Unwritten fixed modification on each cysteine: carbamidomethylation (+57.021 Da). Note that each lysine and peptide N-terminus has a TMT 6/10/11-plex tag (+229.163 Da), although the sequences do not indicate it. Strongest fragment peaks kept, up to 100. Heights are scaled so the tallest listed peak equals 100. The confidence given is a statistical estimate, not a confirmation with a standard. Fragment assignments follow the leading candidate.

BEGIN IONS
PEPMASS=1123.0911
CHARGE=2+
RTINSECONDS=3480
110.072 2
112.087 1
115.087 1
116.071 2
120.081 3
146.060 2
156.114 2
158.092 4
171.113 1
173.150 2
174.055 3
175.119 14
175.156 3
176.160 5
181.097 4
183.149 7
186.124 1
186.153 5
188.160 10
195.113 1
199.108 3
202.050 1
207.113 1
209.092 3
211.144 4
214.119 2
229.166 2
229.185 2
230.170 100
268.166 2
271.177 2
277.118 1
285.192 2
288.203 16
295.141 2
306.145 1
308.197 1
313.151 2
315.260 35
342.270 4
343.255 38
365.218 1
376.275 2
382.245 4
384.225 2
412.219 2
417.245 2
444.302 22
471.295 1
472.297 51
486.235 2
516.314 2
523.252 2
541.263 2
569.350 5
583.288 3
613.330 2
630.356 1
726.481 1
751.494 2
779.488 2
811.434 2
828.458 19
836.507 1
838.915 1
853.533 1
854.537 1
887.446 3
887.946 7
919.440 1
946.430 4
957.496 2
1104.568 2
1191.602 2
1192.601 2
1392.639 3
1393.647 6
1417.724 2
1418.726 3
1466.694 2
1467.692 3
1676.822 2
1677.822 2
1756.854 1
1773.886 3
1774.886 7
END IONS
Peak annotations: 175.119 y1 +R | 288.203 y2 +L | 417.245 y3 +E | 516.314 y4 +V | 630.356 y5 +N | 828.458 y7 +PT | 957.496 y8 +E | 1104.568 y9 +F | 1191.602 y10 +S | 1466.694 y12 +GW(+31.99) | 1676.822 y14 +PL | 838.915 y14++ | 1773.886 y15 +P | 887.446 y15++ | 343.255 b1 +I | 472.297 b2 +E | 569.350 b3 +P | 779.488 b5 +PL | 836.507 b6 +G | 1417.724 b10 | 158.092 y1-NH3 | 271.177 y2-NH3 | 613.330 y5-NH3 | 811.434 y7-NH3 | 1392.639 y11-NH3 | 1756.854 y15-NH3 | 315.260 a1 | 444.302 a2 | 751.494 a5 | 171.113 LG internal | 181.097 PT-H2O internal | 183.149 PL-CO internal | 186.124 NV-CO internal | 195.113 PP internal | 199.108 PT internal | 211.144 PL internal | 214.119 NV internal | 268.166 PLG internal | 277.118 FE internal | 295.141 PTN-H2O internal | 308.197 PPL internal | 313.151 PTN internal | 365.218 PPLG internal | 412.219 PTNV internal | 486.235 PLGW(+31.99) internal | 541.263 PTNVE internal | 583.288 PPLGW(+31.99) internal | 112.087 immonium R-NH3 | 120.081 immonium F | 230.170 intact tag | 1192.601 y10 iso1 | 1418.726 b10 iso1 | 1467.692 y12 iso1 | 1677.822 y14 iso1
Peptide candidates: {"IEPPLGW(+31.99)SFEPTNVELR": 0.90}
Modified residues: dioxidation on W7; Molecular formula: C100[13C]4H158N23[15N]O31; Matched intensity: 81%; Source protein: BOS complex subunit NOMO1 (Nomo1, Q6GQT9); Protein positions: 84-100; Organism: Mus musculus; Measured neutral mass: 2244.168 Da

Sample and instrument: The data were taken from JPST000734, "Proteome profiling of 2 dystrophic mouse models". Sample from Mus musculus. Sample conditions: strain: C57BL/6 background; material: tibialis anterior muscle; health: mixed: healthy and Duchenne muscular dystrophy models; time: 16 weeks of age; multiplexed genotypes: wild type, mdx, mdx52 (3 mice each); fraction: IEF fraction 33. Protease used: trypsin. Acquisition details: instrument Q Exactive, fragmentation HCD.